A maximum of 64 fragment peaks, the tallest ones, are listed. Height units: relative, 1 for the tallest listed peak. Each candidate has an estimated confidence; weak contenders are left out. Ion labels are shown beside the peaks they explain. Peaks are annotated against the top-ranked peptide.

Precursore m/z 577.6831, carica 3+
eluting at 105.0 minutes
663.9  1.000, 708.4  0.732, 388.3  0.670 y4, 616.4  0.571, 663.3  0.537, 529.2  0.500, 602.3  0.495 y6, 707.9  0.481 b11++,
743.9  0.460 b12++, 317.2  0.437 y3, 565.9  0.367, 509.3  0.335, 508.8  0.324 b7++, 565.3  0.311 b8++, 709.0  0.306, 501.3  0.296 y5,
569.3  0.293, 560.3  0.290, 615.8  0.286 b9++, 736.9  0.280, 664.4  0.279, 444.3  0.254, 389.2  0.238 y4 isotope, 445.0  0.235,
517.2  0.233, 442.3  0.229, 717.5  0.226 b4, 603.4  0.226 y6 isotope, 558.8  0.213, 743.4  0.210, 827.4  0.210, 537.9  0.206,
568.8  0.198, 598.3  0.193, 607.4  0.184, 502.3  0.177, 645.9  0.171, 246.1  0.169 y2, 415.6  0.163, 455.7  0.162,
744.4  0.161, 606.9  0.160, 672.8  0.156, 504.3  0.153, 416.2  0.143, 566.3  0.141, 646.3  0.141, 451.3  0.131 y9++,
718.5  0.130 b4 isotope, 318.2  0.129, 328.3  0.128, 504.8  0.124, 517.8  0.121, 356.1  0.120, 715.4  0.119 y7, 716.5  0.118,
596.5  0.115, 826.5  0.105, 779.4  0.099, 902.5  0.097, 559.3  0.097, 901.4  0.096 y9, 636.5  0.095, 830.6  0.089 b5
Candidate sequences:
- [TMTpro]-VIAELGELTLAAAR (99%)
Mass error: +0.7 ppm
Matched intensity: 32%
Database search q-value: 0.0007
Source protein: alpha-mannosidase (KY5_6388c, A0A291QIR7)
Residues: 600-613
Organism: Streptomyces formicae
Neutral mass: 1730.027 Da
Order not fixed by the main ion series: V1-E4, G6-E7, A13-R14

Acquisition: Sample organism: Streptomyces formicae. Recorded for this sample: material: whole-cell biomass; medium: SFM agar; time: 5 days growth. Digestion: trypsin. Setup: Orbitrap Eclipse, CID. Fragment masses are of low resolution, good to about 0.5 m/z.